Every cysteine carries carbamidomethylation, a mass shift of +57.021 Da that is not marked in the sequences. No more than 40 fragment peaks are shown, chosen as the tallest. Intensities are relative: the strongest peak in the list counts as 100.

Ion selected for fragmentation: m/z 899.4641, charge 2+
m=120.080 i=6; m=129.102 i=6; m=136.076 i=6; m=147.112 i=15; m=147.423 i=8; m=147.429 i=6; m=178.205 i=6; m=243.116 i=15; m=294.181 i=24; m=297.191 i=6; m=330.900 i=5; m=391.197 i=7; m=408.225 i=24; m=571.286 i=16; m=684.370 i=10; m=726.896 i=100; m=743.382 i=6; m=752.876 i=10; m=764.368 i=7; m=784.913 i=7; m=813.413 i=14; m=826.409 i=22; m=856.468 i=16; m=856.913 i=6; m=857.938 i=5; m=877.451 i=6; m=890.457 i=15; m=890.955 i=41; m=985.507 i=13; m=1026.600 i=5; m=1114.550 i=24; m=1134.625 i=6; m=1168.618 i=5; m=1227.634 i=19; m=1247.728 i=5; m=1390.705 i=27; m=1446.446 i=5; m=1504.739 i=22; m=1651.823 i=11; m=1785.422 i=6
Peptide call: VMDQRILEELYNFK
Estimated probability: 99%
Modifications: none; Molecular formula: C81H128N20O24S; Monoisotopic mass: 1796.9131 Da; Error: +0.3 ppm; Matched intensity: 81%; Cleavages seen: 10 of 13; Residues whose order the peaks leave open: V1-D3, Q4-R5
Annotation:
726.90,y11++
890.96,parent-NH3++
1390.71,b11
294.18,y2
408.23,y3
1114.55,b9
826.41,b13++
1504.74,b12
1227.63,b10
856.47,b7
571.29,y4
147.11,y1
890.46,parent-H2O++
813.41,y6
985.51,b8
1651.82,b13
684.37,y5
752.88,b12++
391.20,y3-NH3
136.08,imm Y
129.10,y1-H2O
743.38,b6
120.08,imm F
1168.62,y9

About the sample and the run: Experimental condition: run type: standard. The method of fragmentation was HCD. Source: synthetic peptides.